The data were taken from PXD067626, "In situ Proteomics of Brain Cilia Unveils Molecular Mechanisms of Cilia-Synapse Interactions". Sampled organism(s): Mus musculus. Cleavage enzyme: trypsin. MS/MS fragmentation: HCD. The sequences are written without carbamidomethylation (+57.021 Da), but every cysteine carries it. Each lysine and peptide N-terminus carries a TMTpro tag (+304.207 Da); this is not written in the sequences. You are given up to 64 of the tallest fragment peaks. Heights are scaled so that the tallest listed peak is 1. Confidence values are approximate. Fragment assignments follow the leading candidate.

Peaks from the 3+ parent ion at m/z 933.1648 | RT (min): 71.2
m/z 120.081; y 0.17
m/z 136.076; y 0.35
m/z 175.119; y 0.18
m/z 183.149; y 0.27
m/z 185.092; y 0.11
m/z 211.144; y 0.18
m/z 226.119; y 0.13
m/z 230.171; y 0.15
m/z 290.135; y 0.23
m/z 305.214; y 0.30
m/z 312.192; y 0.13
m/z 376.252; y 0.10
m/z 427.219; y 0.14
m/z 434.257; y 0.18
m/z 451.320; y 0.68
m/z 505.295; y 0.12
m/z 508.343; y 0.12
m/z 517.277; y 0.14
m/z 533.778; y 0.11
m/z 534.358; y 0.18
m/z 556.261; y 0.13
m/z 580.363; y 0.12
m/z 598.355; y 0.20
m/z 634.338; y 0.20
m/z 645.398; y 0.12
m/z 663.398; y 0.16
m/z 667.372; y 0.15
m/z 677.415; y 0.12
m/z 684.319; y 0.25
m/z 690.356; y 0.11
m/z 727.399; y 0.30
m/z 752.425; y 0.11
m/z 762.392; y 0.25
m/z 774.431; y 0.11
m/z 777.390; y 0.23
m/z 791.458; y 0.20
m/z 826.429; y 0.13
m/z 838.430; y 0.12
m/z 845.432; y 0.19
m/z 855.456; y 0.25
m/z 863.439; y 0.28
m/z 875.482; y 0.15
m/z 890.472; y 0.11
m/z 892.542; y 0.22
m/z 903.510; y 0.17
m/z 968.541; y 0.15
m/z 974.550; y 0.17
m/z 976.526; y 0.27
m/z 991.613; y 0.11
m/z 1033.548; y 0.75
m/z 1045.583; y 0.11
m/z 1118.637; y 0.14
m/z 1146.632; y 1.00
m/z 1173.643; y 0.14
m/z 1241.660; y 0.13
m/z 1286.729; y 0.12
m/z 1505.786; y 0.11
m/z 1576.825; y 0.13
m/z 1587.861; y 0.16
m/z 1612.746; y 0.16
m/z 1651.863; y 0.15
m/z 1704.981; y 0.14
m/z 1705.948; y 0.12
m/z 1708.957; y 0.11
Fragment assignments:
- 1146.632: b8
- 1033.548: b7
- 451.320: y1
- 305.214: whole tag
- 727.399: y3
- 863.439: b5
- 183.149: int LP-CO
- 976.526: b6
- 684.319: int PITDEQ
- 762.392: b4
- 855.456: y4
- 634.338: b3
- 791.458: y4-CH4SO
- 598.355: y2
- 845.432: b5-H2O
- 211.144: int LP
- 534.358: y2-CH4SO
- 434.257: b1
- 1587.861: y11-CH4SO
- 663.398: y3-CH4SO
- 968.541: y5
- 1651.863: y11
- 1118.637: a8
- 427.219: int PITD
- 556.261: int PITDE
- 312.192: int PIT
- 826.429: y11^2
- 505.295: b2
- 838.430: y4-NH3
Ranking:
#1 EAEQTLGLPITDEQIQEM[Oxidation]K	0.99
Mass error: +0.5 ppm
Share of listed intensity explained: 60%
Bond coverage: 13 of 18
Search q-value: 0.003
Source protein: Adenylosuccinate lyase (Adsl, P54822)
Species: Mus musculus
Residues whose order the peaks leave open: P9-Q14